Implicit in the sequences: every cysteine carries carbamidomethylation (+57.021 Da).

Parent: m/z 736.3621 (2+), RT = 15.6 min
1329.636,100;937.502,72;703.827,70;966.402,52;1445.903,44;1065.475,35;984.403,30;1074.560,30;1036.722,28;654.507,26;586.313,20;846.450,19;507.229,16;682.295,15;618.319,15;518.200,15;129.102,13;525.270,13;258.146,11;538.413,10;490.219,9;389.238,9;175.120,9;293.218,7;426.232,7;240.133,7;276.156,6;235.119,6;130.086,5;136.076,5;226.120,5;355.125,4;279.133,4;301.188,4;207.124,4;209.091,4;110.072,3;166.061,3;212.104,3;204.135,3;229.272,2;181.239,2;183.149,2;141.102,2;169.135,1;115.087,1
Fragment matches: [(276.156, "y2"), (389.238, "y3"), (937.502, "y8"), (1074.560, "y9"), (586.313, "y10^2"), (682.295, "b6"), (129.102, "y1-H2O"), (130.086, "y1-NH3"), (258.146, "y2-H2O"), (518.200, "b5-NH3"), (966.402, "b9-H2O"), (1065.475, "b10-H2O"), (207.124, "internal PH-CO"), (212.104, "internal NP"), (235.119, "internal PH"), (110.072, "immonium H")]
Best hit: ADNPHFTNSVLEK
ID confidence: 99%
Modified residues: none
Chemical formula: C64H98N18O22
Intensity explained: 40%
Bond coverage: 6 of 12
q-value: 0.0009
Protein: Chloroplast nucleosome assembly protein-like (cnapl, A2BCY1)
Taxon: Chlamydomonas reinhardtii
Observed mass: 1470.710 Da
Stretches of unproven order: A1-N3, T7-V10, E12-K13

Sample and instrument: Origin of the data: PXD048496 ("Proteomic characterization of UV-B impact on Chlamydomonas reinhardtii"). The material is from Chlamydomonas reinhardtii. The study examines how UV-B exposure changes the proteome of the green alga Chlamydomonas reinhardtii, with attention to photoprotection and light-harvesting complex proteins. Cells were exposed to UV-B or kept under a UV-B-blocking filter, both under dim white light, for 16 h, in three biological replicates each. Experimental condition: material: cells, membrane-enriched pellet; treatment: UV-B; time: 16 h; medium: High Salt Medium. enzyme=trypsin. The data come from Q Exactive HF.